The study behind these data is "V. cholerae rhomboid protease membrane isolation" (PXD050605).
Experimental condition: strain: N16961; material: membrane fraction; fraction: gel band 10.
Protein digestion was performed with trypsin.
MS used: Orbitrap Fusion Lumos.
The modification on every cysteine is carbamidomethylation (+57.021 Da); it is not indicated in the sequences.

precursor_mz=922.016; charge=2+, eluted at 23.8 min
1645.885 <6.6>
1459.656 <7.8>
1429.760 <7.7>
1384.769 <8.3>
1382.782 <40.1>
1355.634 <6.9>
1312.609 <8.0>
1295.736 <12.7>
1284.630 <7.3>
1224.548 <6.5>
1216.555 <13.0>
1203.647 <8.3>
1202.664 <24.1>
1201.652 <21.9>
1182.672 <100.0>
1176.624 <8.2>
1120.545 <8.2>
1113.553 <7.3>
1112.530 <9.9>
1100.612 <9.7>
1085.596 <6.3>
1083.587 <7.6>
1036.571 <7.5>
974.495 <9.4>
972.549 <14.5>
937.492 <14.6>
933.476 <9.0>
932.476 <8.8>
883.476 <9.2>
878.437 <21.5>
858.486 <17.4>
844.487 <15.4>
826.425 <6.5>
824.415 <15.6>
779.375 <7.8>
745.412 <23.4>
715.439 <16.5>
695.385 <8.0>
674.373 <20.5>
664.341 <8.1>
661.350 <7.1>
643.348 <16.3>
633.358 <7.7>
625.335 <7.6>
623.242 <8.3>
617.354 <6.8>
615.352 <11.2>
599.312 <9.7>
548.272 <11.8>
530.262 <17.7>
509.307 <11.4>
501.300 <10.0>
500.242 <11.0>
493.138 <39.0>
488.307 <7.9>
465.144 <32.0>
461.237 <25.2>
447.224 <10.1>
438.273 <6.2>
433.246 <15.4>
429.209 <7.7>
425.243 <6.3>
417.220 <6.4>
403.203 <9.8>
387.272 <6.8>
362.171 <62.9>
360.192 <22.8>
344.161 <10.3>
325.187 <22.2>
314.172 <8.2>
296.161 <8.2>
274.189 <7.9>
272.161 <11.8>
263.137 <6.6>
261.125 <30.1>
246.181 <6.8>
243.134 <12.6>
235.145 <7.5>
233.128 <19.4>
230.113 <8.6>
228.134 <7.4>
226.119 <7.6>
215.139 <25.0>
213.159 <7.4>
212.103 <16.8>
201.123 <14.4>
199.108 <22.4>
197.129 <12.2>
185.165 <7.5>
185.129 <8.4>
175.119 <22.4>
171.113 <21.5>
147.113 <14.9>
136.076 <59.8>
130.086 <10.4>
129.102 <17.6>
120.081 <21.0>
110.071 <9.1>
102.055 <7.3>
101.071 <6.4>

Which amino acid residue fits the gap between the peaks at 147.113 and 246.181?
That is a gap of 99.068, so it matches valine (V) (residue mass 99.068).

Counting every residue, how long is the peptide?
Peptide length = 17 residues.

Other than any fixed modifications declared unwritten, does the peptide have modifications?
No, none.

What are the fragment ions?
y1 147.11 | y2 246.18 | y4 488.31 | y5 617.35 | y6 674.37 | y7 745.41 | y8 858.49 | y11 1182.67 | y12 1295.74 | y13 1382.78 | b2 199.11 | b3 362.17 | b4 461.24 | b5 548.27 | b6 661.35 | y1-H2O 129.10 | y1-NH3 130.09 | b3-H2O 344.16 | b5-H2O 530.26 | b6-H2O 643.35 | a2 171.11 | a4 433.25 | a6 633.36 | int. LPN 325.19 | int. PYV 360.19 | int. LPNI 438.27 | int. PYVS 447.22 | int. PNILA 509.31 | imm. E 102.06 | imm. Y 136.08

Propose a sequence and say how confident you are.
1. TPYVSLPNILAGEELVK (confidence 0.99)

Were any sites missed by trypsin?
No, none.

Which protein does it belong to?
Lipid-A-disaccharide synthase (lpxB, Q9KPW5), residues 307 to 323.

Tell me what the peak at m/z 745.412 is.
The peak at m/z 745.412 belongs to y7, i.e. the last 7 residues (AGEELVK), charge 1+.

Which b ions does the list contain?
b2, b3, b4, b5 and b6.